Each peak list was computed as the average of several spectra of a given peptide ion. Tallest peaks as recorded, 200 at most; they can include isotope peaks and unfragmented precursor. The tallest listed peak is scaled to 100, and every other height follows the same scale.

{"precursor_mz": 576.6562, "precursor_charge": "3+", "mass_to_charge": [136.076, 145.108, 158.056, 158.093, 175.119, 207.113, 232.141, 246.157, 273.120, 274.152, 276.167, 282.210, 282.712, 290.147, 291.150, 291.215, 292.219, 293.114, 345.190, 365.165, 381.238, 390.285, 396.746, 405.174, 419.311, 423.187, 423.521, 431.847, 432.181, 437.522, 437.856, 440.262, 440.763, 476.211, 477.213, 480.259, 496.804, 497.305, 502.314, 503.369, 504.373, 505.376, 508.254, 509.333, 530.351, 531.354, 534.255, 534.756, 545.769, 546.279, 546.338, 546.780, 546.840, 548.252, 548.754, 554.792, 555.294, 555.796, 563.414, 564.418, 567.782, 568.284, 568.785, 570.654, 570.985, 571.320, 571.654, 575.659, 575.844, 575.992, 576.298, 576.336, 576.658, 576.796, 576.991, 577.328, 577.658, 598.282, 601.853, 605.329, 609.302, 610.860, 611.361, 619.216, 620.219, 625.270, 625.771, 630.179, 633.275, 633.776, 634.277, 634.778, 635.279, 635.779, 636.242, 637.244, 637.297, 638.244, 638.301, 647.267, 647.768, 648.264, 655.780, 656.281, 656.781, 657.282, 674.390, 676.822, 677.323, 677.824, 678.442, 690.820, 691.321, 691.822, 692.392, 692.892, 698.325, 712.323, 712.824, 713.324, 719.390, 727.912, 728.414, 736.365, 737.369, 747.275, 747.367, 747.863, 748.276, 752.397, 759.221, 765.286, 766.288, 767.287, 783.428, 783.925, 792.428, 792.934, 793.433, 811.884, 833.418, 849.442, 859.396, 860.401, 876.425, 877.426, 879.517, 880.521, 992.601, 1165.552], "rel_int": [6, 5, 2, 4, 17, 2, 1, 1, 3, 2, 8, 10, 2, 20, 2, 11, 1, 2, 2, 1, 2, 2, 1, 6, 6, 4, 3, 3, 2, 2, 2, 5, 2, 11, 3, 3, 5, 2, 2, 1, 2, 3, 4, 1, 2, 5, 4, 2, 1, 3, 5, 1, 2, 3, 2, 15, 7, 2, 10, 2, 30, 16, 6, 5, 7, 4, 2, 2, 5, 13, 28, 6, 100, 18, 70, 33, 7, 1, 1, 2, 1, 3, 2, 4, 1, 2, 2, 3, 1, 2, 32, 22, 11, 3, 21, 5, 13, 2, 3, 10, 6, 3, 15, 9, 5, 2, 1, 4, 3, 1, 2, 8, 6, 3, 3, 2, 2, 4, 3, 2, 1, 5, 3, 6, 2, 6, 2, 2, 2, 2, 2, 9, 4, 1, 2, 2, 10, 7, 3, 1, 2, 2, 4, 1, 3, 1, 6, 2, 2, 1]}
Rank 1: (itraq4)-EAYEVLSNDK(itraq4)K(itraq4), 0.99
Mods: an iTRAQ 4-plex tag on the N-terminus, an iTRAQ 4-plex tag on K10 and an iTRAQ 4-plex tag on K11 | Residues whose order the peaks leave open: none
Fragment ions: immonium Y at 136.076; intact tag at 145.108; a1 at 246.157; b1 at 274.152; y2^2+ at 282.210; y2^2+ iso1 at 282.712; y1 at 291.215; y1 iso1 at 292.219; b2 at 345.190; y4^2+ at 396.746; y5^2+ at 440.262; y5^2+ iso1 at 440.763; a3 at 480.259; y6^2+ at 496.804; y6^2+ iso1 at 497.305; b3 at 508.254; y7^2+ at 546.338; y7^2+ iso1 at 546.840; y2 at 563.414; y2 iso1 at 564.418; p-H2O^3+ at 570.654; p-NH3^3+ at 570.985; p-NH3^3+ iso1 at 571.320; p-NH3^3+ iso2 at 571.654; p^3+ at 576.658; p^3+ iso1 at 576.991; p^3+ iso2 at 577.328; p^3+ iso3 at 577.658; y8-H2O^2+ at 601.853; a4 at 609.302; y8^2+ at 610.860; y8^2+ iso1 at 611.361; b4 at 637.297; b4 iso1 at 638.301; y3 at 678.442; y9^2+ at 692.392; y9^2+ iso1 at 692.892; y10^2+ at 727.912; y10^2+ iso1 at 728.414; b5 at 736.365; b5 iso1 at 737.369; b6 at 849.442; y5 at 879.517; y5 iso1 at 880.521; y6 at 992.601; b9 at 1165.552

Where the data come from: The analysed material came from Plasmodium falciparum. Fragmentation technique: HCD.